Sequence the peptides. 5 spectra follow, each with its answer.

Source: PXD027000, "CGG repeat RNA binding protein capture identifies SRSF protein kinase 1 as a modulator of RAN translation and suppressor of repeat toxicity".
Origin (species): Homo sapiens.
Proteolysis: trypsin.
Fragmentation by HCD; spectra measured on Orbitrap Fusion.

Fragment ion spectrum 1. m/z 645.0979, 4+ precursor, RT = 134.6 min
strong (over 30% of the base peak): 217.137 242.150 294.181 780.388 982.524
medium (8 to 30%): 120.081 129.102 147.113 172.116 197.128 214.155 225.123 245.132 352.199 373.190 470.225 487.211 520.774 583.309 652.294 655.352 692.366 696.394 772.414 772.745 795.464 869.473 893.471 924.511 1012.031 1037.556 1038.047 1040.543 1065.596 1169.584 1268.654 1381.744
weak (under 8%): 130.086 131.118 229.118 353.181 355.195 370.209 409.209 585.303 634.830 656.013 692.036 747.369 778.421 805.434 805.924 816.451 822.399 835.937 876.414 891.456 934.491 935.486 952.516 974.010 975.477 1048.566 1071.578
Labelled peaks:
y1 147.113
y2 294.181
y3 409.209
y5 652.294
y6 780.388
y7 893.471
y8 1040.543
y8^2 520.774
y9 1169.584
y10 1268.654
y10^2 634.830
y11 1381.744
y13^2 805.434
y14^2 869.473
y16^2 982.524
y19^3 778.421
b2 245.132
b3 373.190
y1-H2O 129.102
y1-NH3 130.086
y16-NH3^2 974.010
y17-H2O^2 1037.556
y17-NH3^2 1038.047
a2 217.137
internal LQ-CO 214.155
internal DI 229.118
internal LQ 242.150
internal PEK 355.195
internal QIQ 370.209
internal PEKD 470.225
internal KNED 487.211
internal PEKDI 583.309
internal PEKDII 696.394
Imm-F 120.081
Candidate: MLQIQPEKDIIVEFIKNEDFK
Confidence in the match: very strong, 99%
Mods: none | Formula: C118H189N27O35S | Error: +2.5 ppm | Matched intensity: 70% | From protein: Pre-mRNA-splicing factor 38A (PRPF38A, Q8NAV1) | Residues whose order the peaks leave open: M1-L2, I4-Q5, P6-E7, D9-I10, N17-E18

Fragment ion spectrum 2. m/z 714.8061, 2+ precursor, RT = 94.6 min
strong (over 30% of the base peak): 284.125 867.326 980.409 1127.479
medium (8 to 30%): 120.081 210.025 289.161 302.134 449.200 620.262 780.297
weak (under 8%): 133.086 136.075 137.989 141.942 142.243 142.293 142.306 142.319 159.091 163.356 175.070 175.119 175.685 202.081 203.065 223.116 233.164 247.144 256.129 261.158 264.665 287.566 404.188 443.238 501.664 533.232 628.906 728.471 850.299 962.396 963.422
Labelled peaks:
y1 175.119
y2 289.161
y3 404.188
y4 533.232
y5 620.262
y6 780.297
y7 867.326
y8 980.409
y9 1127.479
b2 203.065
b3 302.134
b4 449.200
y7-NH3 850.299
y8-H2O 962.396
b3-H2O 284.125
a2 175.070
internal FL-CO 233.164
internal VF 247.144
internal FL 261.158
Imm-F 120.081
Candidate: DSVFLSC[Carbamidomethyl]SEDNR
Confidence in the match: very strong, 99%
Mods: carbamidomethylation on C7 | Formula: C57H89N17O24S | Error: -0.7 ppm | Matched intensity: 82% | From protein: Methylosome protein WDR77 (WDR77, Q9BQA1) | Residues whose order the peaks leave open: D1-S2

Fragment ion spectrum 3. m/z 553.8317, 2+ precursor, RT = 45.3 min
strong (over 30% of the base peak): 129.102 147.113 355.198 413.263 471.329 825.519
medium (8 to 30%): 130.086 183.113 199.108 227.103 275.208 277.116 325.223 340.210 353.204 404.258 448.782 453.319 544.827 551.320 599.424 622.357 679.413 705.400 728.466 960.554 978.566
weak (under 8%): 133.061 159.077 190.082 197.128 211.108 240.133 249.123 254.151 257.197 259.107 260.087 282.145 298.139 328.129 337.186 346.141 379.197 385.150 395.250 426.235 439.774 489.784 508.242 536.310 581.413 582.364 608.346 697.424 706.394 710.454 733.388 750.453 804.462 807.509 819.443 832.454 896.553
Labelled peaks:
y1 147.113
y2 275.208
y4 471.329
y5 599.424
y6 728.466
y7 825.519
y7^2 413.263
y8 896.553
y8^2 448.782
b2 211.108
b3 282.145
b4 379.197
b5 508.242
b7 733.388
b8 832.454
b9 960.554
y1-H2O 129.102
y1-NH3 130.086
y2-H2O 257.197
y4-H2O 453.319
y6-H2O 710.454
y7-H2O 807.509
y7-H2O^2 404.258
y8-H2O^2 439.774
a2 183.113
a3 254.151
a8 804.462
p-H2O^2 544.827
internal PV 197.128
internal PE-CO 199.108
internal PE 227.103
internal APE 298.139
internal KPV 325.223
internal PEK-H2O 337.186
internal PEK 355.198
internal APEK 426.235
internal PEKPV 551.320
internal PEKPVK 679.413
Candidate: [Gln->pyro-Glu]-QVAPEKPVKK
Confidence in the match: very strong, 99%
Mods: cyclisation to pyroglutamate on the N-terminus | Formula: C51H87N13O14 | Error: -0.6 ppm | Matched intensity: 81% | From protein: Activated RNA polymerase II transcriptional coactivator p15 (SUB1, P53999) | Residues whose order the peaks leave open: Q1-V2

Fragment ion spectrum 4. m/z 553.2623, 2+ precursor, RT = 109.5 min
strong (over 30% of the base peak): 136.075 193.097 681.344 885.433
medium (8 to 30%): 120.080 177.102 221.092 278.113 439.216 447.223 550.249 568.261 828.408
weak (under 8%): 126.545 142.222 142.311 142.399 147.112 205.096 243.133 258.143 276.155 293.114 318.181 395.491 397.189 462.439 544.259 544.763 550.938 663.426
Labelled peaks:
y1 147.112
y2 276.155
y3 439.216
y4 568.261
y5 681.344
y6 828.408
y7 885.433
b2 221.092
b3 278.113
y2-H2O 258.143
y4-H2O 550.249
a2 193.097
p-H2O^2 544.259
internal GF-CO 177.102
internal GF 205.096
internal IE 243.133
internal EY 293.114
internal GFI 318.181
internal GFIE 447.223
Imm-F 120.080
Imm-Y 136.075
p-H2O^2+i 544.763
Candidate: GYGFIEYEK
Confidence in the match: very strong, 99%
Mods: none | Formula: C53H72N10O16 | Error: -2.5 ppm | Matched intensity: 92% | From protein: Poly(U)-binding-splicing factor PUF60 (PUF60, Q9UHX1) | Residues whose order the peaks leave open: G1-Y2

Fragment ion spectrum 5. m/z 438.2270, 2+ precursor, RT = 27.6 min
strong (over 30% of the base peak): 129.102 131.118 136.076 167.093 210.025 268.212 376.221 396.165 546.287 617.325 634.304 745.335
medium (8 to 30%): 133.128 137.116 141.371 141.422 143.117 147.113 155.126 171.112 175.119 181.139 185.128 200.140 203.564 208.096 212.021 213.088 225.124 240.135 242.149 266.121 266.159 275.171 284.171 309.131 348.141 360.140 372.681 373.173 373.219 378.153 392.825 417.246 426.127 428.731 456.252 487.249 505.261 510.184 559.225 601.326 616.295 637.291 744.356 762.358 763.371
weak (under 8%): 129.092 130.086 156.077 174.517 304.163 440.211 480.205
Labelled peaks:
y1 147.113
y3 275.171
y4 376.221
y5 505.261
y6 634.304
y7 762.358
b2 242.149
y1-H2O 129.102
y1-NH3 130.086
y2-H2O 200.140
y5-H2O 487.249
y6-H2O 616.295
y7-H2O 744.356
y7-NH3 745.335
y7-H2O^2 372.681
y7-NH3^2 373.173
b2-NH3 225.124
internal EET 360.140
Candidate: LQEETGAK
Confidence in the match: very strong, 98%
Mods: none | Formula: C36H62N10O15 | Error: -0.2 ppm | Matched intensity: 38% | Residues whose order the peaks leave open: G6-A7